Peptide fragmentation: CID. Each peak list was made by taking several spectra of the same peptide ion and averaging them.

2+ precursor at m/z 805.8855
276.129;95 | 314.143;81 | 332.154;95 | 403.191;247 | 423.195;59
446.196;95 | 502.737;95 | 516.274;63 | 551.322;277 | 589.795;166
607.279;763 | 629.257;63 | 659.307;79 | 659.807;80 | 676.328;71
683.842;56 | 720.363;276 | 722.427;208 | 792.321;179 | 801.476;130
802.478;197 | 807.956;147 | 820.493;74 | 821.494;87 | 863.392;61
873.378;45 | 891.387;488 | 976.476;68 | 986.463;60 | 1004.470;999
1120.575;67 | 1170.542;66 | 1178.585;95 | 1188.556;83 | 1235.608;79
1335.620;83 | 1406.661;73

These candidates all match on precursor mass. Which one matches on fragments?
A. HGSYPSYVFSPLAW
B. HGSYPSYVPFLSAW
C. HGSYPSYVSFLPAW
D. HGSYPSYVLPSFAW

The peptide is HGSYPSYVLPSFAW (D). Matching the b and y ions to the spectrum gives 8 for A, 8 for B, 8 for C and 13 for D.

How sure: confident, 99%
Fragment assignments:
276.129,y2
423.195,y3
607.279,y5
720.363,y6
629.257,b6
792.321,b7
891.387,b8
446.196,b8++
1004.470,b9
502.737,b9++
1188.556,b11
1335.620,b12
1406.661,b13
873.378,b8-H2O
986.463,b9-H2O
1170.542,b11-H2O
659.307,b12-H2O++
863.392,a8
976.476,a9
314.143,internal-PSF-H2O
332.154,internal-PSF
403.191,internal-PSFA
659.807,b12-H2O++ M+1